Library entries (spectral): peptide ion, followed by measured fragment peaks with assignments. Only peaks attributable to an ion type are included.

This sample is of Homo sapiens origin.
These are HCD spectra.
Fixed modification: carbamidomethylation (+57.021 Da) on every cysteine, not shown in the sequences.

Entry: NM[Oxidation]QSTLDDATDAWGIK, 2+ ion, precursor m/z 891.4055
101.071   27 [imm(Q)]
129.102   26 [y(1)-H2O+]
147.113   36 [y(1)+]
198.087   12 [b(2)-CH4SO+]
245.058   21 [b(2)-NH3+]
262.085   100 [b(2)+]
276.100   12 [int. M[Oxidation]Q]
317.217   31 [y(3)+]
326.145   12 [b(3)-CH4SO+]
390.143   38 [b(3)+]
503.296   38 [y(4)+]
574.331   31 [y(5)+]
790.409   11 [y(7)+]
861.439   26 [y(8)+]
976.465   30 [y(9)+]
1091.498   79 [y(10)+]
1204.575   44 [y(11)+]
1305.620   37 [y(12)+]
1392.666   41 [y(13)+]
1503.678   22 [y(14)-NH3+]
1520.712   14 [y(14)+]
Confidence in the match: 99%

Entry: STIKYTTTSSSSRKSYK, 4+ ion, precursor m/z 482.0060
129.103   39 [y(1)-H2O+]
161.092   24 [a(2)+]
189.088   31 [b(2)+]
377.533   17 [y(10)+++]
377.867   21 [y(10)+++ 13C]
471.753   28 [y(8)++]
477.507   31 [precursor-H2O++++]
477.755   57 [precursor-H2O++++ 13C]
478.005   38 [precursor-H2O++++ 13C2]
515.271   70 [y(9)++]
556.789   15 [y(10)-H2O++]
565.796   100 [y(10)++]
579.645   48 [y(15)+++]
579.979   82 [y(15)+++ 13C]
613.327   17 [y(16)+++]
616.318   32 [y(11)++]
666.841   16 [y(12)++]
694.376   15 [b(6)+]
748.375   36 [y(13)++]
Confidence in the match: 99%